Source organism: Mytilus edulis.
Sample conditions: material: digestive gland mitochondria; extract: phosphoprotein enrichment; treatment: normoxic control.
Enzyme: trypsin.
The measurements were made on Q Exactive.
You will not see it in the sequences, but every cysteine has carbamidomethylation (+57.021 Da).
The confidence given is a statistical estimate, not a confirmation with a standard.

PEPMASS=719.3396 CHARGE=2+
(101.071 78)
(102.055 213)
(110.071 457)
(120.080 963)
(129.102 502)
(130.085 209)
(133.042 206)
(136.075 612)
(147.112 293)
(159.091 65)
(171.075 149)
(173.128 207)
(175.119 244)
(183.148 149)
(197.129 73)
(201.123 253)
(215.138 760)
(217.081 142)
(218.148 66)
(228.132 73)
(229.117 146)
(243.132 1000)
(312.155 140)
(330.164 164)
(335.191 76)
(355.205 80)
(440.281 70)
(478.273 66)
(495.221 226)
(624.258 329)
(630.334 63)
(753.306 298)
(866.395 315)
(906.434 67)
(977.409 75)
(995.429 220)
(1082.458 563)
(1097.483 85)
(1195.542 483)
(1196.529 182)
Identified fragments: 147.11 y(1) | 335.19 y(3) | 495.22 y(4) | 624.26 y(5) | 753.31 y(6) | 866.40 y(7) | 995.43 y(8) | 1082.46 y(9) | 1195.54 y(10) | 243.13 b(2) | 129.10 y(1)-H2O | 130.09 y(1)-NH3 | 977.41 y(8)-H2O | 215.14 a(2) | 173.13 internal LS-CO | 201.12 internal LS | 217.08 internal SE | 312.16 internal ELS-H2O | 330.16 internal ELS | 102.06 Imm-E | 133.04 Imm-C(cam)
Suggested sequence: IELSELEECSTK, probability 0.99
Chemical formula: C59H100N14O25S
Explained intensity: 64%
Cleavages seen: 9 of 11
From protein: FYB (MEDL_8985, A0A8S3QEH7)
Position in protein: 184-195
Protein's organism: Mytilus edulis